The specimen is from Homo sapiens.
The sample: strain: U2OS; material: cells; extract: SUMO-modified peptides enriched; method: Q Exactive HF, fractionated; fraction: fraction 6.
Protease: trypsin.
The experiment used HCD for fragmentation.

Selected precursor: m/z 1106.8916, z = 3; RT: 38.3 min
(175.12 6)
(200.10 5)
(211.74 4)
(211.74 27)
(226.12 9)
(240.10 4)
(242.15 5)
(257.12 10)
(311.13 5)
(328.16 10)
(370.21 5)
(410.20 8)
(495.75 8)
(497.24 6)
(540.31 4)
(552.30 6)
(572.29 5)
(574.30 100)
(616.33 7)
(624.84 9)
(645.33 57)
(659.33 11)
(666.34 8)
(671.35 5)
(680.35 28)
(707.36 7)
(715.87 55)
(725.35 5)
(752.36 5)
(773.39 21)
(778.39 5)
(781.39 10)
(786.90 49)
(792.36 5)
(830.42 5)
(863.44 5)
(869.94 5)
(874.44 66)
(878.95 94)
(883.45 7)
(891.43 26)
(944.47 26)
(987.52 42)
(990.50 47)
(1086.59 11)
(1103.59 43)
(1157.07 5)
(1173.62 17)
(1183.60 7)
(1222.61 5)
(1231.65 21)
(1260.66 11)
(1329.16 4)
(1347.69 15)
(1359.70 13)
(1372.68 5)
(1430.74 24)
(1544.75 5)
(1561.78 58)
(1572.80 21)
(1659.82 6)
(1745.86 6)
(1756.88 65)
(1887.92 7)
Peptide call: LPNHDTNVVIQQAMPSPQSSSVITQAPSTNR at M+1, strong, 90%
Modifications: none | Calculated mass: 3316.6470 Da | Intensity explained: 91% | Protein: Cyclic AMP-responsive element-binding protein 5 (CREB5, Q02930) | Residues: 122-152 | Taxon: Homo sapiens | Neutral mass: 3317.653 Da (M+1 peak) | Residues whose order the peaks leave open: L1-N7, P17-Q18, P27-N30
Peaks accounted for: 574.30: y5, 878.95: y17(2+), 874.44: y8, 1756.88: y17, 1561.78: b14, 645.33: y6, 715.87: b13(2+), 786.90: y15(2+), 990.50: b9, 1103.59: b10, 987.52: y9, 680.35: b12(2+), 944.47: y18(2+), 891.43: b8, 1430.74: b13, 773.39: y7, 1572.80: y15, 1231.65: b11, 1173.62: y11, 1347.69: y13, 1359.70: b12, 1260.66: y12, 1086.59: y10, 781.39: b14(2+), 257.12: int. QQ, 328.16: int. QQA, 226.12: int. PQ, 410.20: int. PSPQ, 495.75: b9(2+), 616.33: b11(2+), 1887.92: y18, 707.36: b13-NH3(2+), 1659.82: y16, 552.30: b10(2+), 497.24: int. PSPQS, 1745.86: b16, 175.12: y1, 863.44: a8, 200.10: int. QA, 830.42: y16(2+), 1157.07: b22-H2O(2+), 370.21: int. IQQ, 671.35: b12-H2O(2+), 792.36: b7, 1544.75: b14-NH3, 242.15: int. IQ, 869.94: y17-H2O(2+), 1222.61: b23(2+), 1372.68: b26(2+), 778.39: y15-NH3(2+)